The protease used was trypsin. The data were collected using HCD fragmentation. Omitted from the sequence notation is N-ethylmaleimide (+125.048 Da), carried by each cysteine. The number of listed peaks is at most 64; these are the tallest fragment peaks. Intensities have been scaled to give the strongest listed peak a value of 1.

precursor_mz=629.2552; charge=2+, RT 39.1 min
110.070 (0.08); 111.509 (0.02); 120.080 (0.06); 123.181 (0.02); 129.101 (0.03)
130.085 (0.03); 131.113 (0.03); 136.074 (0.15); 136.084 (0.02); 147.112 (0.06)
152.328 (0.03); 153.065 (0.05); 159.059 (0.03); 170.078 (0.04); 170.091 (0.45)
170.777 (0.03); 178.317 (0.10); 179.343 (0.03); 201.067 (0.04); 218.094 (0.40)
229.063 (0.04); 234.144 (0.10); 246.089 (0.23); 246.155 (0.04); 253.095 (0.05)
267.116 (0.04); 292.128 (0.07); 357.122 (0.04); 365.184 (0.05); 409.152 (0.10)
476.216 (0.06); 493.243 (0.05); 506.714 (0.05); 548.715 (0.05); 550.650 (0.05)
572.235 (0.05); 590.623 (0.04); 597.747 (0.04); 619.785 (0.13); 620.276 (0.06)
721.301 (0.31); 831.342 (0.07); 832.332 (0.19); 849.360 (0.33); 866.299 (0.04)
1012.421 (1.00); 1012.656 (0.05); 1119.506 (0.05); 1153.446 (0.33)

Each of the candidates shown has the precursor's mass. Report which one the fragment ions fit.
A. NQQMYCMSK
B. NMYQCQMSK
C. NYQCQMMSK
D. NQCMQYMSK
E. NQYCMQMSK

Answer B: NMYQCQMSK.

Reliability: firm, 99%
Peak identities: 147.112: y1 | 234.144: y2 | 365.184: y3 | 493.243: y4 | 721.301: y5 | 849.360: y6 | 1012.421: y7 | 506.714: y7^2 | 572.235: y8^2 | 246.089: b2 | 409.152: b3 | 129.101: y1-18 | 130.085: y1-17 | 476.216: y4-17 | 831.342: y6-18 | 832.332: y6-17 | 229.063: b2-17 | 218.094: a2 | 292.128: internal-YQ | 357.122: internal-QC | 136.074: imm. Y